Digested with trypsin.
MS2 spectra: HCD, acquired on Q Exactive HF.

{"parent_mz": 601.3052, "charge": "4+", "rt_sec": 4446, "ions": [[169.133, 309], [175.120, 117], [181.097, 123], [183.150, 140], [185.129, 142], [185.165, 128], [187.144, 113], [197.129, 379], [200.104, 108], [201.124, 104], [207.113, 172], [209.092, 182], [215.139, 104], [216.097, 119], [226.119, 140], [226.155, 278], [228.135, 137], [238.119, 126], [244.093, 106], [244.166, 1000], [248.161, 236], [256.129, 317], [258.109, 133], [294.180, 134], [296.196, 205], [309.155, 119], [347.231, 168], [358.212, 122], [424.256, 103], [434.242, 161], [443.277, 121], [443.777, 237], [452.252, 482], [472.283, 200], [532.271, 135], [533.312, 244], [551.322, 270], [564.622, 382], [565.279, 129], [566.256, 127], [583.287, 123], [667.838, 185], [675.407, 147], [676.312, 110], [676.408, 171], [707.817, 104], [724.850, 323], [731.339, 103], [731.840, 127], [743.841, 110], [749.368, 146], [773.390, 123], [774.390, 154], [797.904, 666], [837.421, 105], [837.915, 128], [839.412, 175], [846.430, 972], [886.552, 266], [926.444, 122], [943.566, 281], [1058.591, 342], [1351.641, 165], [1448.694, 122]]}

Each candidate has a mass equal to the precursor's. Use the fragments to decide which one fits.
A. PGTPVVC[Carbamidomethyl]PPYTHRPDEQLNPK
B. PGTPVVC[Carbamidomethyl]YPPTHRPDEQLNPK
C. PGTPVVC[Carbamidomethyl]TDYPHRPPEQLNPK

Result: A, PGTPVVC[Carbamidomethyl]PPYTHRPDEQLNPK.

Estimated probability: 99%
Fragment ions: 244.166 (y2), 846.430 (y14 2+), 797.904 (y13 2+), 452.252 (b5), 564.622 (y14 3+), 197.129 (int. PV), 256.129 (b3), 169.133 (int. PV-CO), 226.155 (y2-H2O), 551.322 (b6), 533.312 (b6-H2O), 296.196 (int. PVV), 667.838 (y11 2+), 434.242 (b5-H2O), 228.135 (a3), 532.271 (y13 3+), 258.109 (int. EQ), 837.915 (b15 2+), 238.119 (b3-H2O), 926.444 (y15 2+), 358.212 (y3), 837.421 (y14-H2O 2+), 424.256 (a5)